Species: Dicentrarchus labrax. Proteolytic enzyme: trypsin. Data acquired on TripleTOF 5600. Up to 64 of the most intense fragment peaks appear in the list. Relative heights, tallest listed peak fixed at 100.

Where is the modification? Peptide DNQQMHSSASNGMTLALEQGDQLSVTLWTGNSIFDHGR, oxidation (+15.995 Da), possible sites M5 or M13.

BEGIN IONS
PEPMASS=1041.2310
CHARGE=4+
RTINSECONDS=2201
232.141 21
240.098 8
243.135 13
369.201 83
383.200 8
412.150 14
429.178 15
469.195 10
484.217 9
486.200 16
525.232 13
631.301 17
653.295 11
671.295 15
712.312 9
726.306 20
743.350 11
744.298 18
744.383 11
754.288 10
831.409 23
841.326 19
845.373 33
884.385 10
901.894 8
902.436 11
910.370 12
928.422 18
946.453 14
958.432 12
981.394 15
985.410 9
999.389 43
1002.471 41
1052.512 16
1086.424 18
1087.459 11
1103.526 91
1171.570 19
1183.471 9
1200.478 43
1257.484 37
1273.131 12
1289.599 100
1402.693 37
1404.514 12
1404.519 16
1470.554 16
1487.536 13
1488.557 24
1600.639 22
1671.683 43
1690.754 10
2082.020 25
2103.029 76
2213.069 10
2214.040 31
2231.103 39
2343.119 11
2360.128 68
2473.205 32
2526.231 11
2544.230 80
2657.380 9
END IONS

The modification is on M13: DNQQMHSSASNGM[Oxidation]TLALEQGDQLSVTLWTGNSIFDHGR. The ion evidence from b9 at 999.389, b11 at 1200.478 and b12 at 1257.484 matches a modified M13 and not a modification on M5.

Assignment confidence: confident, 99%
Matched peaks:
y2: 232.141
y3: 369.201
y4: 484.217
y5: 631.301
y6: 744.383
y7: 831.409
y9: 1002.471
y10: 1103.526
y11: 1289.599
y12: 1402.693
y19: 2103.029
y20: 2231.103
y21: 2360.128
y22: 2473.205
y23: 2544.230
y24: 2657.380
b4: 486.200
b6: 754.288
b7: 841.326
b9: 999.389
b10: 1086.424
b11: 1200.478
b12: 1257.484
b13: 1404.519
b17++: 901.894
y8-NH3: 928.422
y20-H2O: 2213.069
y20-NH3: 2214.040
y21-NH3: 2343.119
y21-H2O++: 1171.570
y23-H2O: 2526.231
b9-H2O: 981.394
b14-H2O: 1487.536
b14-NH3: 1488.557
b14-H2O++: 744.298
b15-H2O: 1600.639
b16-H2O: 1671.683
int. LE: 243.135